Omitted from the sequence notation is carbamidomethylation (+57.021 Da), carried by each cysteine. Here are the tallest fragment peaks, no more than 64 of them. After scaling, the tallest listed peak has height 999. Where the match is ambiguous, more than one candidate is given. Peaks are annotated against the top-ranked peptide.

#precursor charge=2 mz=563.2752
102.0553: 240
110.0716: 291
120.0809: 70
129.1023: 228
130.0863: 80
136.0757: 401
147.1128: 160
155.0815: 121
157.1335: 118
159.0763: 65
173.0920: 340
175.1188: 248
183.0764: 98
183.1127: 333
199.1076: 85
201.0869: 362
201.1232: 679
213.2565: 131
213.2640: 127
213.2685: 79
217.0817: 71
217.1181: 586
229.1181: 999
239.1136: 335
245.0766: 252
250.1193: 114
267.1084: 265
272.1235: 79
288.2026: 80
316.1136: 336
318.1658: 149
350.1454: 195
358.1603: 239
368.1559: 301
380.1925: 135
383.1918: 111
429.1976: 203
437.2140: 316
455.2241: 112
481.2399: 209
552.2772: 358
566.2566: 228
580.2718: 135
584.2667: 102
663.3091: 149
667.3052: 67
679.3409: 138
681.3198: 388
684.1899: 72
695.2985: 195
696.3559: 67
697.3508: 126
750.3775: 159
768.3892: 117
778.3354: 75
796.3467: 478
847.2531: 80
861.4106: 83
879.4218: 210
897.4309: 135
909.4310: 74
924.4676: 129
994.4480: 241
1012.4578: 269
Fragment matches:
mz,ion
102.06,y1-H2O
110.07,immonium H
173.09,int. EA-CO
183.08,int. EA-H2O
199.11,y2-H2O
201.09,int. EA
201.12,a2
217.08,int. DE-CO
217.12,y2
229.12,b2
239.11,int. HT
245.08,int. DE
267.11,int. EH
316.11,int. DEA
318.17,y3
350.15,int. EHT-H2O
358.16,b3
368.16,int. EHT
380.19,int. IEH
429.20,b4
437.21,y4-H2O
455.22,y4
481.24,int. IEHT
566.26,y5-H2O
584.27,y5
679.34,y6-H2O
697.35,y6
750.38,y7-H2O
768.39,y7
879.42,y8-H2O
897.43,y8
909.43,b8
994.45,y9-H2O
1012.46,y9
Best candidate: IDEAIEHTPT 99%
Molecular formula: C48H76N12O19
Theoretical neutral mass: 1124.5350 Da
Error: +0.8 ppm
Bonds covered: 8 of 9
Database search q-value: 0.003
Neutral mass: 1124.536 Da

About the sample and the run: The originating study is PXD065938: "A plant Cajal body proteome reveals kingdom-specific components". Species of origin: Nicotiana benthamiana. Conditions of this sample: material: leaf; extract: streptavidin-enriched biotinylated proteins; treatment: biotin labelling; method: Q Exactive HF, top7; pooled peak list. The protease used was trypsin. Peaks come from MaxQuant's processed lists, in which most multiply charged fragments are given as 1+.